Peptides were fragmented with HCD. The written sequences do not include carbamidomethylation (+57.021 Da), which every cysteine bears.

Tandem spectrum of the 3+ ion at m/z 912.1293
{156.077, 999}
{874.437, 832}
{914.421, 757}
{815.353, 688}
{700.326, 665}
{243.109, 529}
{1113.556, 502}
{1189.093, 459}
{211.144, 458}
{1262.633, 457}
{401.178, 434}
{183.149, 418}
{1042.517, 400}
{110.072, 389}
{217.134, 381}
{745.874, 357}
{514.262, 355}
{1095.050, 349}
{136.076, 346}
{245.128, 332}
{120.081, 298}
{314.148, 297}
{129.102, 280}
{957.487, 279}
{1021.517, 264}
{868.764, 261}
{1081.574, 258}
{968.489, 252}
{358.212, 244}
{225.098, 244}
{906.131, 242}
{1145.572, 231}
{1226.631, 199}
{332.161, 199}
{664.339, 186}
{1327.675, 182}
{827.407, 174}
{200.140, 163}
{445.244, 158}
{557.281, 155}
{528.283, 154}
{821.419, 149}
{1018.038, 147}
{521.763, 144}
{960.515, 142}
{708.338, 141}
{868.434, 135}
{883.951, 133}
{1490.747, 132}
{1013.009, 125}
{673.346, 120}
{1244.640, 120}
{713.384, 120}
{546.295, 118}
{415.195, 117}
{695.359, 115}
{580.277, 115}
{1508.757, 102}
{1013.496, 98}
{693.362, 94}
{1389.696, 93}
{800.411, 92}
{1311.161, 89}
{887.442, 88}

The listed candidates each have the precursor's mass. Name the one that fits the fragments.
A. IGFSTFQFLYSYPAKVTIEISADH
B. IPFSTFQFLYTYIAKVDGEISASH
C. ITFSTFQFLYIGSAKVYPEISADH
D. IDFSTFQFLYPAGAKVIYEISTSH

The answer is B, IPFSTFQFLYTYIAKVDGEISASH.

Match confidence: firm, 99%
Peak labels:
- y1, 156.077
- y2, 243.109
- y3, 314.148
- y4, 401.178
- y5, 514.262
- y7, 700.326
- y8, 815.353
- y9, 914.421
- y10, 1042.517
- y10++, 521.763
- y11, 1113.556
- y11++, 557.281
- y12, 1226.631
- y13, 1389.696
- y13++, 695.359
- y14, 1490.747
- y14++, 745.874
- y15++, 827.407
- y16++, 883.951
- y17++, 957.487
- y18++, 1021.517
- y19++, 1095.050
- y20++, 1145.572
- y21++, 1189.093
- y22++, 1262.633
- y23++, 1311.161
- y23+++, 874.437
- b2, 211.144
- b3, 358.212
- b4, 445.244
- b5, 546.295
- b6, 693.362
- b7, 821.419
- b8, 968.489
- b9, 1081.574
- b10, 1244.640
- b12, 1508.757
- b16++, 960.515
- b17++, 1018.038
- y2-H2O, 225.098
- y18-NH3++, 1013.009
- b5-H2O, 528.283
- b11-H2O, 1327.675
- a2, 183.149
- precursor-H2O+++, 906.131
- int(AK), 200.140
- int(PF-CO), 217.134
- int(PF), 245.128
- int(PFS), 332.161
- int(PFSTF), 580.277
- int(PFSTFQ), 708.338
- imm H, 110.072
- imm F, 120.081
- imm Y, 136.076